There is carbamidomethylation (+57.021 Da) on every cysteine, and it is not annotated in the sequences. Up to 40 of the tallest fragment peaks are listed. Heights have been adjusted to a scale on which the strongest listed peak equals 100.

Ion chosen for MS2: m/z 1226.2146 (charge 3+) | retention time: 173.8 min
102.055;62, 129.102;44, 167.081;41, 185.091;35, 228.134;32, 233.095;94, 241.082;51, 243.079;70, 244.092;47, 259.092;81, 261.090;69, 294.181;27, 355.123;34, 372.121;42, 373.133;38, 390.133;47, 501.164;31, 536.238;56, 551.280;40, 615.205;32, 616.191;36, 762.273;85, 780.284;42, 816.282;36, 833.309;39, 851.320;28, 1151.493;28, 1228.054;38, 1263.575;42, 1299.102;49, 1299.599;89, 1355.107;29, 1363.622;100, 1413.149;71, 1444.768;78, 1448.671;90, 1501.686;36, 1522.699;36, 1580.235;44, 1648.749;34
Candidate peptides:
  EMEENFAVEAANYQDTIGRLQDEIQNMKEEM at M+1	fairly high, 90%
Molecular formula: C153H239N41O58S3 | Calculated mass: 3674.6175 Da | Explained intensity: 76% | Backbone bonds with an ion: 10 of 30 | Protein match: Vimentin (VIM, P08670) | Protein positions: 346-376 | Species: Homo sapiens
Labelled peaks: 102.06 (a1), 233.10 (a2), 241.08 (int. EE-H2O), 243.08 (b2-H2O), 244.09 (int. EN), 259.09 (int. EE), 261.09 (b2), 355.12 (int. EEN-H2O), 372.12 (b3-H2O), 373.13 (int. EEN), 390.13 (b3), 501.16 (b4-H2O), 536.24 (y4), 615.21 (b5-H2O), 616.19 (b5-NH3), 762.27 (b6-H2O), 780.28 (b6), 833.31 (b7-H2O), 851.32 (b7), 1151.49 (y9), 1228.05 (y20++), 1263.58 (y21++), 1299.10 (y22++), 1299.60 (y22++ isotope), 1355.11 (y23-NH3++), 1363.62 (y23++), 1413.15 (y24++), 1448.67 (y25++)

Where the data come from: Organism(s): Homo sapiens. Fragmented using HCD.